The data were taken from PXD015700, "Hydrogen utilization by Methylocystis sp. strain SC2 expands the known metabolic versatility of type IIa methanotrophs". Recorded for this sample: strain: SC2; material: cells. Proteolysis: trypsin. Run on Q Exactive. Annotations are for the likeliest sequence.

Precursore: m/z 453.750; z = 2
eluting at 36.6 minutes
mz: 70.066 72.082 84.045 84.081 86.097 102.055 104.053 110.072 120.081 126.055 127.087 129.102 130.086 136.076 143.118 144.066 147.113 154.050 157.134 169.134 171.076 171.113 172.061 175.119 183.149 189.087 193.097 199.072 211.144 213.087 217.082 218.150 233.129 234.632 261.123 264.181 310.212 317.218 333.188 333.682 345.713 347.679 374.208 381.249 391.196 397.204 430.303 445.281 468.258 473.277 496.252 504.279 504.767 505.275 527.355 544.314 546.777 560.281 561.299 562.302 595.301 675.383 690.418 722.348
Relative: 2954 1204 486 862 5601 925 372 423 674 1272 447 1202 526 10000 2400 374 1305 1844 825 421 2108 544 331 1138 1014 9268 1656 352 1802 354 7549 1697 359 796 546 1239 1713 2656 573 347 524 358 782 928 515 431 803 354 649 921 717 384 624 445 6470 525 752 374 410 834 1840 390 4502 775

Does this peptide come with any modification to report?
No.

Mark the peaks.
147.113 (y1), 218.150 (y2), 317.218 (y3), 430.303 (y4), 527.355 (y5), 264.181 (y5++), 690.418 (y6), 345.713 (y6++), 217.082 (b2), 129.102 (y1-H2O), 130.086 (y1-NH3), 199.072 (b2-H2O), 189.087 (a2), 143.118 (VA-CO internal), 171.113 (VA internal), 183.149 (PI-CO internal), 211.144 (PI internal), 233.129 (YP-CO internal), 261.123 (YP internal), 310.212 (PIV internal), 374.208 (YPI internal), 381.249 (PIVA internal), 473.277 (YPIV internal), 70.066 (imm P), 72.082 (imm V), 84.045 (imm E-H2O), 84.081 (imm K-NH3), 86.097 (imm L/I), 102.055 (imm E), 136.076 (imm Y)

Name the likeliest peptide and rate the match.
SEYPIVAK
Certainty: very high
Close rivals: none

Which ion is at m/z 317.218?
mz=317.218; ion=y3; description=the last 3 residues (VAK), charge 1+

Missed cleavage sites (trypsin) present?
None were missed.

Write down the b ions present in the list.
b2.

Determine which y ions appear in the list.
y1, y2, y3, y4, y5 and y6.